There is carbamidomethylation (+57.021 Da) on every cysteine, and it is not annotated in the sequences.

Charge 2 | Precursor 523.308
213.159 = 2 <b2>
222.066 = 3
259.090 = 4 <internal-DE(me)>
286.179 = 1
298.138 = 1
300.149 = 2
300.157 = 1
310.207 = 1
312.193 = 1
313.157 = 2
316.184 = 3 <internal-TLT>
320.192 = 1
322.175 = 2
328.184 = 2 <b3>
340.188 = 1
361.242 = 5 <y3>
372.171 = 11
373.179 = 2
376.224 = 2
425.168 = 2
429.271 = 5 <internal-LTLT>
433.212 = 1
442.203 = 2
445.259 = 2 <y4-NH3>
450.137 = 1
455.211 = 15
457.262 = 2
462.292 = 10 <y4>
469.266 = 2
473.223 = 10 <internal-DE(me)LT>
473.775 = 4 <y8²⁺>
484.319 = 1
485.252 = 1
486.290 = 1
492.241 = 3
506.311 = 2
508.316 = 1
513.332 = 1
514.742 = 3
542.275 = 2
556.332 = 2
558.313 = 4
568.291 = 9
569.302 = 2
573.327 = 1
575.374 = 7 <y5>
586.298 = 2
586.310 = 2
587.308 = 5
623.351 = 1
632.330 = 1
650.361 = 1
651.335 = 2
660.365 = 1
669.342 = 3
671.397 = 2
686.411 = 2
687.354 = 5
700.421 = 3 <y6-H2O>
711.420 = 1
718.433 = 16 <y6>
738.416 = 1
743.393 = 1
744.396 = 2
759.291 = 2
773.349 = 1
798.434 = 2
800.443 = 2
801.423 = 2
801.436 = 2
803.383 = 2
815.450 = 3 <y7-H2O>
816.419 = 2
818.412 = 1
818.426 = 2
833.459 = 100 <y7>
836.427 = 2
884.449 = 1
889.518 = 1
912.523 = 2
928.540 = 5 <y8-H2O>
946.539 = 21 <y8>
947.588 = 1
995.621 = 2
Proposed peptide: VLDE(me)LTLTK
Confidence: fairly confident, 90%
Alternative assignments: none found
Modified residues: methylation on E4
Elemental formula: C47H84N10O16
Calculated mass: 1044.6067 Da
Explained intensity: 57%
Bond coverage: 6 of 8
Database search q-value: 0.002
Source protein: Keratin, type I cytoskeletal 10 (KRT10, P13645)
Residues whose order the peaks leave open: L7-K9

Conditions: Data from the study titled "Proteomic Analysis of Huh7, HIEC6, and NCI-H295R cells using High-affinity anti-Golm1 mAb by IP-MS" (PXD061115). Sample source (organism): Homo sapiens. Sample details: strain: HIEC-6; treatment: anti-Golm1 (GP73) antibody pull-down; extract: immunoprecipitation. The sample was digested using trypsin. Acquisition was done on Bruker Daltonics timsTOF series.